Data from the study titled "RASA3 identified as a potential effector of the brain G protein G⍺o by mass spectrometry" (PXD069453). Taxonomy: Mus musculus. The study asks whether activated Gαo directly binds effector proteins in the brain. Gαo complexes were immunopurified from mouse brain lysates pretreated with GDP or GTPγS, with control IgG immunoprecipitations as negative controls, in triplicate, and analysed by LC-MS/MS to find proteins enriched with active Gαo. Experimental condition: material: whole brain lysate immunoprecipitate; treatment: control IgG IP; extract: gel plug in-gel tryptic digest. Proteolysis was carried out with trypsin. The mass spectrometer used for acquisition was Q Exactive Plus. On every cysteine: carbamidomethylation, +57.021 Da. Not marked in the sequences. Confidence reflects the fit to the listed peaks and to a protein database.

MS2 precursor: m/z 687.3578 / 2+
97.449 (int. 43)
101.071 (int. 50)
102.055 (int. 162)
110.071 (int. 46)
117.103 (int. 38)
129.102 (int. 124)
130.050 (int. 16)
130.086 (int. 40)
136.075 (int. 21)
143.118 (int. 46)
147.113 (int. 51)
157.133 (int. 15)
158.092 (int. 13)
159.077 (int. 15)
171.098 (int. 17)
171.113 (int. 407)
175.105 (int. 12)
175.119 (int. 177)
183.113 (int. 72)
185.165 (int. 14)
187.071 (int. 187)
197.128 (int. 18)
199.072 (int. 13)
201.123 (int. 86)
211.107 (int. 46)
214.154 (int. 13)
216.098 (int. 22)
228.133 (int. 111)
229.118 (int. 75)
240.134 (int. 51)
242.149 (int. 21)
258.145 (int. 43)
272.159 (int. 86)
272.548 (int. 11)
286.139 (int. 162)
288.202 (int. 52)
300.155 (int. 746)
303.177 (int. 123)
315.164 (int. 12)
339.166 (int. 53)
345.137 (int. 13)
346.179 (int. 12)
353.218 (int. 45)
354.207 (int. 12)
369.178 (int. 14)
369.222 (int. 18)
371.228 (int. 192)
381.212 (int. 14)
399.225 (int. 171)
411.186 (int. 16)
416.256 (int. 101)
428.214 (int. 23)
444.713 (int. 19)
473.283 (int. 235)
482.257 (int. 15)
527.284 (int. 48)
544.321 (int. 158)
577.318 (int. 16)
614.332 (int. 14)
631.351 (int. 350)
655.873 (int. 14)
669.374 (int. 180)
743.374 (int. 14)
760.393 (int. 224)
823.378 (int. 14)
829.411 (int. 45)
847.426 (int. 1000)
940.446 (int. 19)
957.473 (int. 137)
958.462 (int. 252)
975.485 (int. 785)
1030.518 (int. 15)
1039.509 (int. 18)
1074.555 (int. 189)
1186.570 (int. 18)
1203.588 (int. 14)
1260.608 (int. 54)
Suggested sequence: LGEVQSESAGIQR, 99%
Elemental formula: C56H96N18O22 | Mass error: +4.6 ppm | Intensity explained: 80% | Backbone bonds with an ion: 11 of 12 | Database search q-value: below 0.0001 | Protein match: Pleckstrin homology domain containing, family A member 5 (Plekha5, E9Q6H8) | Taxon: Mus musculus | Measured neutral mass: 1372.701 Da | Order not shown by the fragments: G10-I11
Fragment matches: 101.071 [immonium Q], 102.055 [immonium E], 143.118 [a2], 158.092 [y1-NH3], 159.077 [SA internal], 171.113 [b2], 175.119 [y1], 187.071 [GE internal], 201.123 [EV-CO internal], 211.107 [EV-H2O internal], 214.154 [IQ-CO internal], 216.098 [QS internal], 228.133 [VQ internal], 229.118 [EV internal], 242.149 [IQ internal], 272.159 [a3], 286.139 [GEV internal], 300.155 [b3], 303.177 [y2], 315.164 [VQS internal], 371.228 [a4], 381.212 [b4-H2O], 399.225 [b4], 473.283 [y4], 527.284 [b5], 544.321 [y5], 631.351 [y6], 743.374 [y7-NH3], 760.393 [y7], 829.411 [y8-H2O], 847.426 [y8], 957.473 [y9-H2O], 975.485 [y9], 1074.555 [y10], 1186.570 [y11-NH3], 1203.588 [y11], 1260.608 [y12]